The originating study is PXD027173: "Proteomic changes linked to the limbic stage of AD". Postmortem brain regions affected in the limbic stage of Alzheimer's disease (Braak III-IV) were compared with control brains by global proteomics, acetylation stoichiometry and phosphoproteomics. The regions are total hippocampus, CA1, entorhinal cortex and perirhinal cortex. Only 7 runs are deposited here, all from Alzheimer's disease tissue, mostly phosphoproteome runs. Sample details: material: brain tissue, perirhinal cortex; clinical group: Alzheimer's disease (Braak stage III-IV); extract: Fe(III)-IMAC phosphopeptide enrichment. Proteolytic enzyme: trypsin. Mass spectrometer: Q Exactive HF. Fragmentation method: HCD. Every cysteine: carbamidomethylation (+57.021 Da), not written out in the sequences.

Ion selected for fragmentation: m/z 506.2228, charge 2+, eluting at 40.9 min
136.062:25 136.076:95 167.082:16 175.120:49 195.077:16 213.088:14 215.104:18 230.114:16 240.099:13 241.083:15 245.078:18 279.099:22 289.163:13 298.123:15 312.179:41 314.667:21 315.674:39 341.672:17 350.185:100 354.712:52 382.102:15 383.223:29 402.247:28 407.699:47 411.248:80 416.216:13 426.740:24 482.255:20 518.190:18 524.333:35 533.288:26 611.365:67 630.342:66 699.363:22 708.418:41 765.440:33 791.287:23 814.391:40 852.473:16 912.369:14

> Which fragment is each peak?
350.185 → y6-H3PO4 2+
630.342 → y5
175.120 → y1
407.699 → y7-H3PO4 2+
814.391 → y7-H3PO4
315.674 → y5 2+
402.247 → y3
533.288 → y4
699.363 → y6-H3PO4
215.104 → b2
382.102 → b3
912.369 → y7
289.163 → y2

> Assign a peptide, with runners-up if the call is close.
VDS(ph)PMLNR
Match probability: 0.99
Likely co-fragmented peptide: QEYDESGPSIVHR, charge 3, m/z 506.24; its peaks: y2 312.179, y3 411.248, y4 524.333, y5 611.365, y6 708.418, y7 765.440, y8 852.473